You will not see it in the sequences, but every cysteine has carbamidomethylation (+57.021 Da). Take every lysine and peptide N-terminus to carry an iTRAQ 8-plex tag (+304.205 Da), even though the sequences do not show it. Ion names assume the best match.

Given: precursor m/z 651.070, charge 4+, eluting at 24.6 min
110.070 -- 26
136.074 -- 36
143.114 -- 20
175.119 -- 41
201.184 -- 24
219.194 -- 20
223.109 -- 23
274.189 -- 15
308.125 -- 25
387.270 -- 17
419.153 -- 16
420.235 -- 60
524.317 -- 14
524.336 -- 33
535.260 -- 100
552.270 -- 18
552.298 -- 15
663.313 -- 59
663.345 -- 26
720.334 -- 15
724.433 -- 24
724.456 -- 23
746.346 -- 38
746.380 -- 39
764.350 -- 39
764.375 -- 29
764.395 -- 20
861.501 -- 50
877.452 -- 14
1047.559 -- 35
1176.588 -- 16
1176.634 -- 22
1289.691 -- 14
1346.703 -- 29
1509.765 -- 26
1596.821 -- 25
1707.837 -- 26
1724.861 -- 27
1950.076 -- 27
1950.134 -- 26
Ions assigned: b2 at 535.260, b1 at 420.235, b3 at 663.313, y7 at 861.501, y1 at 175.119, y13-H2O²⁺ at 746.380, b4-H2O at 746.346, imm. Y at 136.074, y9 at 1047.559, y4 at 524.336, y12 at 1346.703, b4 at 764.375, y15 at 1724.861, imm. H at 110.070, y15-NH3 at 1707.837, y13 at 1509.765, y14 at 1596.821, int SYG at 308.125, y6 at 724.456, y10 at 1176.634, y3 at 387.270, y2 at 274.189, b5 at 877.452, y11 at 1289.691
Best match: DDQTLQSYGLEADHTVHLVR, 0.99
Modified residues: only the fixed ones
Chemical formula: C105[13C]7H177N32[15N]O38
Share of listed intensity explained: 70%
Backbone bonds with an ion: 17 of 19
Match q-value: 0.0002
Species: Arachis hypogaea
Neutral mass: 2600.251 Da
Order taken from the database: A12-D13, T15-V16

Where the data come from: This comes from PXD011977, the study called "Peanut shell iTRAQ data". The sample derives from Arachis hypogaea. Conditions of this sample: run type: fraction series; material: shell; extract: high-pH reversed-phase peptide fraction; itraq channels: mixed treatment conditions. Digestion protease: trypsin. Tandem mass spectra were obtained on TripleTOF 5600.